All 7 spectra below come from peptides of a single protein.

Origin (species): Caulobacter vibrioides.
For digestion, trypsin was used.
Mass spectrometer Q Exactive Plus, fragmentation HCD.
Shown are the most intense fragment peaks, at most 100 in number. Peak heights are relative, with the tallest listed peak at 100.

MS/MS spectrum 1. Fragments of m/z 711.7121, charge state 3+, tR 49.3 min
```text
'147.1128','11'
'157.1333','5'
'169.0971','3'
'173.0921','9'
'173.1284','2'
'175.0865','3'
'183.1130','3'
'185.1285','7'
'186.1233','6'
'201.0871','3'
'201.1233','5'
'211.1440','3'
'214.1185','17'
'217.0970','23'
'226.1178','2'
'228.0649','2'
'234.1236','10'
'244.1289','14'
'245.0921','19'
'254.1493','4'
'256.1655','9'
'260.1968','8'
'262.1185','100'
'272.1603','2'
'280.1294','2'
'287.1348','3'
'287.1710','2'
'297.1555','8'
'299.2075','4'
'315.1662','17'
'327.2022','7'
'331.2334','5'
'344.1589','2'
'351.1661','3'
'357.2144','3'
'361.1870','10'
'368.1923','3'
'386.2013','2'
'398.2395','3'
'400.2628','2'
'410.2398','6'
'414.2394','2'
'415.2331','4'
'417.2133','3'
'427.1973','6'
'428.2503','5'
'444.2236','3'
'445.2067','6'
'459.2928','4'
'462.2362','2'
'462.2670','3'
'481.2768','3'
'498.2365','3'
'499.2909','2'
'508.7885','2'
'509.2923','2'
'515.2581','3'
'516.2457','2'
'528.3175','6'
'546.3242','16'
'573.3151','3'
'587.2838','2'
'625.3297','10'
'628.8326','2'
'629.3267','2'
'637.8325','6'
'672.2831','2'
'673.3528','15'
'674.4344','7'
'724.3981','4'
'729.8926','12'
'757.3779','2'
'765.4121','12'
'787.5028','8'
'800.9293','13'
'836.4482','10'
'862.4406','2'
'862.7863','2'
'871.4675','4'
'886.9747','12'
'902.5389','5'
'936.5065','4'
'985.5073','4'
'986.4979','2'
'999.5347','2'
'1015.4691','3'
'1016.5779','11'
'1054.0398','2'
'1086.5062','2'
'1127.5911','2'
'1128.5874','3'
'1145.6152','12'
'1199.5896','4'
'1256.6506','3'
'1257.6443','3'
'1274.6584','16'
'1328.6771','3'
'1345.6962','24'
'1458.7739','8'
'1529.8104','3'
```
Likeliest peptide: FNVTAAALAEENDLKSGAAIK (99%)
Fragment annotation: 147.1128 -> y1; 260.1968 -> y2; 331.2334 -> y3; 459.2928 -> y5; 546.3242 -> y6; 787.5028 -> y8; 902.5389 -> y9; 1016.5779 -> y10; 508.7885 -> y10^2; 1145.6152 -> y11; 573.3151 -> y11^2; 1274.6584 -> y12; 637.8325 -> y12^2; 1345.6962 -> y13; 673.3528 -> y13^2; 1458.7739 -> y14; 729.8926 -> y14^2; 1529.8104 -> y15; 765.4121 -> y15^2; 800.9293 -> y16^2; 836.4482 -> y17^2; 886.9747 -> y18^2; 936.5065 -> y19^2; 262.1185 -> b2; 361.1870 -> b3; 462.2362 -> b4; 528.3175 -> y6-18; 1128.5874 -> y11-17; 1256.6506 -> y12-18; 628.8326 -> y12-18^2; 1328.6771 -> y13-17; 245.0921 -> b2-17; 344.1589 -> b3-17; 444.2236 -> b4-18; 445.2067 -> b4-17; 515.2581 -> b5-18; 516.2457 -> b5-17; 587.2838 -> b6-17; 234.1236 -> a2; 157.1333 -> int(AL-28); 173.0921 -> int(TA); 173.1284 -> int(VT-28); 183.1130 -> int(VT-18); 185.1285 -> int(AL); 186.1233 -> int(NV-28); 201.0871 -> int(AE); 201.1233 -> int(VT); 214.1185 -> int(NV); 226.1178 -> int(TAA-18); 244.1289 -> int(TAA); 254.1493 -> int(VTA-18); 256.1655 -> int(AAL); 272.1603 -> int(VTA); 287.1348 -> int(SGAA); 297.1555 -> int(NVT-18); 315.1662 -> int(NVT); 327.2022 -> int(AAAL); 357.2144 -> int(DLK); 386.2013 -> int(NVTA); 509.2923 -> y10^2 13C; 1257.6443 -> y12-18 13C

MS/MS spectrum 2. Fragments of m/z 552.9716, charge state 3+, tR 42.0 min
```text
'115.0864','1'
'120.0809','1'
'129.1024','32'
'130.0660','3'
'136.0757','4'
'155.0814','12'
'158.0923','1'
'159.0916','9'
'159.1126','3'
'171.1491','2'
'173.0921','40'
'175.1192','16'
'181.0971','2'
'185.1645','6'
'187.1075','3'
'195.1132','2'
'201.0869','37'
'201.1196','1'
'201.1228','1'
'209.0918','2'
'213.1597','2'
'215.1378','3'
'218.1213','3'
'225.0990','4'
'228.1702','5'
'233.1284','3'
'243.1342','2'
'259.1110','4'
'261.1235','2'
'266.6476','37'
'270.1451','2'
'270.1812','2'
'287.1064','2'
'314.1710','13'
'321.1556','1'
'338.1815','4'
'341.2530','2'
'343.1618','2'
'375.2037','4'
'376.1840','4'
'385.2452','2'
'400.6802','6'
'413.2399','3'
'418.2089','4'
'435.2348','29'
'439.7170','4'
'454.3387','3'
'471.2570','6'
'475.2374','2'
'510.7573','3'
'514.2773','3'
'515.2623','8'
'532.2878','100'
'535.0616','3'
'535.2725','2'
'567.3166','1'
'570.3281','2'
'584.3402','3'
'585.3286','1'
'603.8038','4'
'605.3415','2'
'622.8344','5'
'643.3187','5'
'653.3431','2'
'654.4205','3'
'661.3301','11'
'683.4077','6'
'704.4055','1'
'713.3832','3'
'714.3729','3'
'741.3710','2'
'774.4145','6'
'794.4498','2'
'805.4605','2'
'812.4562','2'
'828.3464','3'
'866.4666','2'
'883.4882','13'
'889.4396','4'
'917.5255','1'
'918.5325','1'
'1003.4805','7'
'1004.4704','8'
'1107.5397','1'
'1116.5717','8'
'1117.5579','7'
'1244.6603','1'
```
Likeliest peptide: AELVKLNDLEPPYR (99%)
Fragment annotation: 175.1192 -> y1; 338.1815 -> y2; 435.2348 -> y3; 218.1213 -> y3^2; 532.2878 -> y4; 266.6476 -> y4^2; 661.3301 -> y5; 774.4145 -> y6; 889.4396 -> y7; 1003.4805 -> y8; 1116.5717 -> y9; 1244.6603 -> y10; 622.8344 -> y10^2; 201.0869 -> b2; 314.1710 -> b3; 413.2399 -> b4; 654.4205 -> b6; 883.4882 -> b8; 158.0923 -> y1-17; 321.1556 -> y2-17; 418.2089 -> y3-17; 514.2773 -> y4-18; 515.2623 -> y4-17; 643.3187 -> y5-18; 866.4666 -> b8-17; 173.0921 -> a2; 385.2452 -> a4; 185.1645 -> int(LV-28); 195.1132 -> int(PP); 213.1597 -> int(LV); 215.1378 -> int(EL-28); 228.1702 -> int(VK); 233.1284 -> int(PY-28); 243.1342 -> int(EL); 261.1235 -> int(PY); 341.2530 -> int(LVK); 343.1618 -> int(LND); 454.3387 -> int(LVKL); 471.2570 -> int(KLND); 136.0757 -> Y immonium

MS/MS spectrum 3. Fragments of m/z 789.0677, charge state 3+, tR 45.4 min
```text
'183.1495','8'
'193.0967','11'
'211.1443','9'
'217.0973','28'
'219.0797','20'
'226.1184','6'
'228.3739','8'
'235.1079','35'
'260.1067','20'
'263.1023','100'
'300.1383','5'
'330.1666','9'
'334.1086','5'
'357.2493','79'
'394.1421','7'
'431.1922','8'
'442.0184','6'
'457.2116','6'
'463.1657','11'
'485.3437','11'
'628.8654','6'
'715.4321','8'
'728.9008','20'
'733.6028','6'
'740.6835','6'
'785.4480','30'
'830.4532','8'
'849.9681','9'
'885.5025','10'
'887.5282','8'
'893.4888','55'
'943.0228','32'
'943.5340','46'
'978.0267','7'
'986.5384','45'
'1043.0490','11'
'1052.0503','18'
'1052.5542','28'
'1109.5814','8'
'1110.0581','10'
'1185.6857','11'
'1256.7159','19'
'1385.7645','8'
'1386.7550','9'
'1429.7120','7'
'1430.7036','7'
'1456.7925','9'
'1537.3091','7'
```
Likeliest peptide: FDMSVSELAEANKLDTEKPLK (99%)
Fragment annotation: 357.2493 -> y3; 485.3437 -> y4; 715.4321 -> y6; 830.4532 -> y7; 943.5340 -> y8; 1185.6857 -> y10; 1256.7159 -> y11; 628.8654 -> y11^2; 1385.7645 -> y12; 1456.7925 -> y13; 728.9008 -> y13^2; 785.4480 -> y14^2; 849.9681 -> y15^2; 893.4888 -> y16^2; 943.0228 -> y17^2; 986.5384 -> y18^2; 1052.0503 -> y19^2; 1109.5814 -> y20^2; 263.1023 -> b2; 394.1421 -> b3; 1110.0581 -> b20^2; 978.0267 -> y18-17^2; 1043.0490 -> y19-18^2; 463.1657 -> b4-18; 235.1079 -> a2; 183.1495 -> int(PL-28); 211.1443 -> int(PL); 219.0797 -> int(MS); 330.1666 -> int(SEL); 334.1086 -> int(DMS); 1052.5542 -> y19^2 13C

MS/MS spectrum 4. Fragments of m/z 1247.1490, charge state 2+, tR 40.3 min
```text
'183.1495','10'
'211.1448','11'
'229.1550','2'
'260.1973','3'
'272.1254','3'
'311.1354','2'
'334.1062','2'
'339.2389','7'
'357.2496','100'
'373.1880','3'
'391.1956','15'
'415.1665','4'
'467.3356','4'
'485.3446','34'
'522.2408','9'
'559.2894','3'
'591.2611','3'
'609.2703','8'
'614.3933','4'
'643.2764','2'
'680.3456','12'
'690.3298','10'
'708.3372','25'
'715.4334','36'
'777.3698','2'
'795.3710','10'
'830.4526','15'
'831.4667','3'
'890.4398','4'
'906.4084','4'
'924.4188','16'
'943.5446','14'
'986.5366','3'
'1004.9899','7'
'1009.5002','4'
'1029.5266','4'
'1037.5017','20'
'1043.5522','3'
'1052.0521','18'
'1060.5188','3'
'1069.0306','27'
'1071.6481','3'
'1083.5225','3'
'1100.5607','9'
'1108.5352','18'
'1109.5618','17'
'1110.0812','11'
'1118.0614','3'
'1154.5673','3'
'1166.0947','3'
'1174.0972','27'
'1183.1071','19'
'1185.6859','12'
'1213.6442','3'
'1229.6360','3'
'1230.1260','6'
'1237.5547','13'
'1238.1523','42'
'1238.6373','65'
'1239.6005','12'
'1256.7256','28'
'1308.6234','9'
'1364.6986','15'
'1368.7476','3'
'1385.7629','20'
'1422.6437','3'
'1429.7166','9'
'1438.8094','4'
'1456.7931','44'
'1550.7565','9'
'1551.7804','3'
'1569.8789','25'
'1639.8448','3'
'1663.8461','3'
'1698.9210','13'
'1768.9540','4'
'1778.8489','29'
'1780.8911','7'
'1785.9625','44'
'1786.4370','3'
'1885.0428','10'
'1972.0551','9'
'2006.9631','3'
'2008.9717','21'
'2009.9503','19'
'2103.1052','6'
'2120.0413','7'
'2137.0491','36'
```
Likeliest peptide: KFDMSVSELAEANKLDTEKPLK (99%)
Fragment annotation: 260.1973 -> y2; 357.2496 -> y3; 485.3446 -> y4; 614.3933 -> y5; 715.4334 -> y6; 830.4526 -> y7; 943.5446 -> y8; 1071.6481 -> y9; 1185.6859 -> y10; 1256.7256 -> y11; 1385.7629 -> y12; 1456.7931 -> y13; 1569.8789 -> y14; 1698.9210 -> y15; 1785.9625 -> y16; 1885.0428 -> y17; 1972.0551 -> y18; 986.5366 -> y18^2; 2103.1052 -> y19; 1052.0521 -> y19^2; 1109.5618 -> y20^2; 1183.1071 -> y21^2; 391.1956 -> b3; 522.2408 -> b4; 609.2703 -> b5; 708.3372 -> b6; 795.3710 -> b7; 924.4188 -> b8; 1037.5017 -> b9; 1108.5352 -> b10; 1237.5547 -> b11; 1308.6234 -> b12; 1422.6437 -> b13; 1550.7565 -> b14; 1663.8461 -> b15; 1778.8489 -> b16; 2008.9717 -> b18; 1004.9899 -> b18^2; 2137.0491 -> b19; 1069.0306 -> b19^2; 1174.0972 -> b21^2; 339.2389 -> y3-18; 467.3356 -> y4-18; 1368.7476 -> y12-17; 1438.8094 -> y13-18; 1768.9540 -> y16-17; 1043.5522 -> y19-17^2; 1100.5607 -> y20-18^2; 373.1880 -> b3-18; 591.2611 -> b5-18; 690.3298 -> b6-18; 777.3698 -> b7-18; 906.4084 -> b8-18; 2120.0413 -> b19-17; 1060.5188 -> b19-17^2; 680.3456 -> a6; 1009.5002 -> a9; 1238.1523 -> prec-18^2; 1238.6373 -> prec-17^2; 183.1495 -> int(PL-28); 211.1448 -> int(PL); 272.1254 -> int(AEA); 334.1062 -> int(DMS)

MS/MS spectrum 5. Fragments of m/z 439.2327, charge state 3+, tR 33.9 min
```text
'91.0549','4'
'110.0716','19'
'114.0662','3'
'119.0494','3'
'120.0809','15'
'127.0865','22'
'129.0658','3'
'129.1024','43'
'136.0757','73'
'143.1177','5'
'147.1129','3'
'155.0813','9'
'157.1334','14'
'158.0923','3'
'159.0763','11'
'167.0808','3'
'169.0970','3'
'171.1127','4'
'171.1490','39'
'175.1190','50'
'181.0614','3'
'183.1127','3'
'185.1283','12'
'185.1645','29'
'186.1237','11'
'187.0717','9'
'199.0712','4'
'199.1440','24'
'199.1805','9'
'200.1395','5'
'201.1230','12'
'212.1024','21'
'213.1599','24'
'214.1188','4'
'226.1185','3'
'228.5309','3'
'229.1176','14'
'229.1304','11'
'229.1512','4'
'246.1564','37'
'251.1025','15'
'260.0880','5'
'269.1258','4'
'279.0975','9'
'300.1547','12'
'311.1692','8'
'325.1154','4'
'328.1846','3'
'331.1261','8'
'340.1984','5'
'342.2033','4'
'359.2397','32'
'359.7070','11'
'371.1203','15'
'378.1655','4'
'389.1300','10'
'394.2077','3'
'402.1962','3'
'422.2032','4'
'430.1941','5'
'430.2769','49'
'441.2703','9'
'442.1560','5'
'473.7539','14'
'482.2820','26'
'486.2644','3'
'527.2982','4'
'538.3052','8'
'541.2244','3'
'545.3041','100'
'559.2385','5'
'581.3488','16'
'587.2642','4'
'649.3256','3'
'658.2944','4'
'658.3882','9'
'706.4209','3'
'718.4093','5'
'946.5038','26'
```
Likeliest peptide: VVESGDALDAIAR (99%)
Fragment annotation: 175.1190 -> y1; 246.1564 -> y2; 359.2397 -> y3; 430.2769 -> y4; 545.3041 -> y5; 658.3882 -> y6; 199.1440 -> b2; 328.1846 -> b3; 587.2642 -> b6; 158.0923 -> y1-17; 229.1304 -> y2-17; 527.2982 -> y5-18; 171.1490 -> a2; 260.0880 -> int(SGD); 300.1547 -> int(DAL); 331.1261 -> int(SGDA); 389.1300 -> int(ESGD)

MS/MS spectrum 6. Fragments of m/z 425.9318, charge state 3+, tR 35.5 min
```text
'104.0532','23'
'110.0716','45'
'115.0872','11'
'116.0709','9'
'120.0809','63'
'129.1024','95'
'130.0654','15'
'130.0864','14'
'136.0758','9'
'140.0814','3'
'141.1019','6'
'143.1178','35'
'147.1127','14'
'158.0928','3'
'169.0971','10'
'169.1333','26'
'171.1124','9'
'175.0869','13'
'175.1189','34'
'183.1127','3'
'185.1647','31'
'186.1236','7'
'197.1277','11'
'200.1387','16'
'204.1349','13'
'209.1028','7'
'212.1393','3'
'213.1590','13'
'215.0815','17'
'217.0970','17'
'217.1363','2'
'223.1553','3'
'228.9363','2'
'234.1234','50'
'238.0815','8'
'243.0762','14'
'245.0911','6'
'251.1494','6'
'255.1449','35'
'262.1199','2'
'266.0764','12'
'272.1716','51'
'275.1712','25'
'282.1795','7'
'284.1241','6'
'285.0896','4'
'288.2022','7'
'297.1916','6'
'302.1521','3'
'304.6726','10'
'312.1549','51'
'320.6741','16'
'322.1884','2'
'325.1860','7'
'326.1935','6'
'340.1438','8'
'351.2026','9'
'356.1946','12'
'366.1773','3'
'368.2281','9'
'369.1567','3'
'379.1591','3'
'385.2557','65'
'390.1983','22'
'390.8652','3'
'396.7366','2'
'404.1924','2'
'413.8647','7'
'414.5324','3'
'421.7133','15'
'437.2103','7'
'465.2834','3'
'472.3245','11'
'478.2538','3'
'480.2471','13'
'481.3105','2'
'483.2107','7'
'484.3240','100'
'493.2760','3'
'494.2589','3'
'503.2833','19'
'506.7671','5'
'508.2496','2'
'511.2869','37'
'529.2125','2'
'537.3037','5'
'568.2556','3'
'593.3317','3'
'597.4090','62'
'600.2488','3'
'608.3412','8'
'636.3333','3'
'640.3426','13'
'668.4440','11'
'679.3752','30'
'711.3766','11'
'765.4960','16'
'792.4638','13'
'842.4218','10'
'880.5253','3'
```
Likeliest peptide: AKPVDPALVLPR (99%)
Fragment annotation: 175.1189 -> y1; 272.1716 -> y2; 385.2557 -> y3; 484.3240 -> y4; 597.4090 -> y5; 668.4440 -> y6; 765.4960 -> y7; 880.5253 -> y8; 200.1387 -> b2; 297.1916 -> b3; 511.2869 -> b5; 608.3412 -> b6; 304.6726 -> b6^2; 679.3752 -> b7; 792.4638 -> b8; 396.7366 -> b8^2; 158.0928 -> y1-17; 255.1449 -> y2-17; 368.2281 -> y3-17; 183.1127 -> b2-17; 493.2760 -> b5-18; 494.2589 -> b5-17; 282.1795 -> int(PAL); 284.1241 -> int(DPA); 312.1549 -> int(PVD); 480.2471 -> int(PVDPA); 593.3317 -> int(PVDPAL)
Probable second peptide in the scan: NFGIMAHIDAGK, charge 3, m/z 425.22; its peaks: 147.1127 -> y1; 204.1349 -> y2; 262.1199 -> b2; 275.1712 -> y3; 390.1983 -> y4; 503.2833 -> y5; 640.3426 -> y6; 711.3766 -> y7; 842.4218 -> y8

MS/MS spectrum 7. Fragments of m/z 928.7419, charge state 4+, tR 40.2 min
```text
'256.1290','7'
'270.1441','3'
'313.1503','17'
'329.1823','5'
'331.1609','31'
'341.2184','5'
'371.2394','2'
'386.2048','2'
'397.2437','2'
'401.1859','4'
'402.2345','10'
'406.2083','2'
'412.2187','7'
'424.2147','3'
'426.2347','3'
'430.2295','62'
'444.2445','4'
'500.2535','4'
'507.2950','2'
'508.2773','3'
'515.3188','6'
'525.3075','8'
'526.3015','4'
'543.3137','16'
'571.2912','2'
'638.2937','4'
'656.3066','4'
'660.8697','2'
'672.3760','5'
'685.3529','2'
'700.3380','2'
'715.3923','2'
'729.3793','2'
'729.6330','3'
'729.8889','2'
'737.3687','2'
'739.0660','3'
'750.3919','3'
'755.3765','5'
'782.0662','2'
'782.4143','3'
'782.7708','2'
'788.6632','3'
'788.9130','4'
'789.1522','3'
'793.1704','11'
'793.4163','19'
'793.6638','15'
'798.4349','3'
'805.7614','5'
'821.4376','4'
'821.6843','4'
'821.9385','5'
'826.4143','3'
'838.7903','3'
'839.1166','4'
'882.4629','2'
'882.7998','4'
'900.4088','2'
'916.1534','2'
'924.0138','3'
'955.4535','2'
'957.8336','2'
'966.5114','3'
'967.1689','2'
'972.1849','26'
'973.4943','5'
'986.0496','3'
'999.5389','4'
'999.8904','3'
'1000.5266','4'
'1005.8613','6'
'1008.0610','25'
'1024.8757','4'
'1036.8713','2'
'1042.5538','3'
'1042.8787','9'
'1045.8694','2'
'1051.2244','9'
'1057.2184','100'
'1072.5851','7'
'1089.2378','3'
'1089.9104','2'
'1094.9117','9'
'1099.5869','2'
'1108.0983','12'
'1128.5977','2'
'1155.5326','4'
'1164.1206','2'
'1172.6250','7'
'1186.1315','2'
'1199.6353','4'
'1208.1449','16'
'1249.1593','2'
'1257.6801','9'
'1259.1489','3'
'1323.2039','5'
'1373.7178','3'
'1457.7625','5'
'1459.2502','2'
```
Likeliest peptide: TTQVIPGTPATMVAEAEPAPATTRPATPAATPSRPVR (99%)
Fragment annotation: 371.2394 -> y3; 526.3015 -> y10^2; 660.8697 -> y13^2; 924.0138 -> y18^2; 1008.0610 -> y20^2; 672.3760 -> y20^3; 1072.5851 -> y21^2; 715.3923 -> y21^3; 1108.0983 -> y22^2; 739.0660 -> y22^3; 1172.6250 -> y23^2; 1208.1449 -> y24^2; 805.7614 -> y24^3; 1257.6801 -> y25^2; 838.7903 -> y25^3; 1323.2039 -> y26^2; 882.4629 -> y26^3; 1373.7178 -> y27^2; 916.1534 -> y27^3; 1457.7625 -> y29^2; 972.1849 -> y29^3; 1005.8613 -> y30^3; 1024.8757 -> y31^3; 1057.2184 -> y32^3; 1094.9117 -> y33^3; 331.1609 -> b3; 430.2295 -> b4; 543.3137 -> b5; 798.4349 -> b8; 966.5114 -> b10; 999.5389 -> y20-17^2; 1099.5869 -> y22-17^2; 1164.1206 -> y23-17^2; 1199.6353 -> y24-17^2; 1249.1593 -> y25-17^2; 313.1503 -> b3-18; 412.2187 -> b4-18; 525.3075 -> b5-18; 402.2345 -> a4; 515.3188 -> a5; 256.1290 -> int(PGT); 270.1441 -> int(TPA); 329.1823 -> int(TQV); 341.2184 -> int(QVI); 401.1859 -> int(PATM); 500.2535 -> int(PATMV); 571.2912 -> int(PATMVA); 882.7998 -> y26^3 13C

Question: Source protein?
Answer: Cell division protein DipM (dipM, A0A0H3C9Q9).

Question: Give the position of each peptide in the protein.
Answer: VVESGDALDAIAR (124-136), AELVKLNDLEPPYR (143-156), FNVTAAALAEENDLKSGAAIK (188-208), TTQVIPGTPATMVAEAEPAPATTRPATPAATPSRPVR (227-263), KFDMSVSELAEANKLDTEKPLK (311-332), FDMSVSELAEANKLDTEKPLK (312-332), AKPVDPALVLPR (598-609).

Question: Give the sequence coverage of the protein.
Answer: The coverage comes to 119 of 609 residues, or 20%.